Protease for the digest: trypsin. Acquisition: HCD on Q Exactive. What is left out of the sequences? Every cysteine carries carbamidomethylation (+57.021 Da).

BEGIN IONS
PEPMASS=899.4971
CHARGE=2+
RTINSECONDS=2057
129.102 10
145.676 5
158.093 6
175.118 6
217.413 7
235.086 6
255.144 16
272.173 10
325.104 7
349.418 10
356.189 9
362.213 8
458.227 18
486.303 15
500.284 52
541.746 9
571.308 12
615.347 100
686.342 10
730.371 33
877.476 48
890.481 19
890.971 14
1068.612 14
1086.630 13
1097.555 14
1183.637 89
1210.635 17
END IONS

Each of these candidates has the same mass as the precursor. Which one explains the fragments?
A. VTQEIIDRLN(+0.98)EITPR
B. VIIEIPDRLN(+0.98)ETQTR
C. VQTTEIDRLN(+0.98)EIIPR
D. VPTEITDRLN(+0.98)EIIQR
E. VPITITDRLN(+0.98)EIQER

Answer: A
b and y ions with a match: 10 for A, 1 for B, 2 for C, 1 for D and 1 for E.

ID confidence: 0.90
Peak annotations: 158.093 is y1-NH3 | 175.118 is y1 | 255.144 is y2-NH3 | 272.173 is y2 | 356.189 is y3-NH3 | 458.227 is b4 | 486.303 is y4 | 500.284 is y8++ | 571.308 is b5 | 615.347 is y5 | 730.371 is y6 | 890.481 is precursor-H2O++ | 890.971 is precursor-NH3++ | 1068.612 is b9 | 1097.555 is y9-NH3 | 1183.637 is b10 | 1210.635 is y10-NH3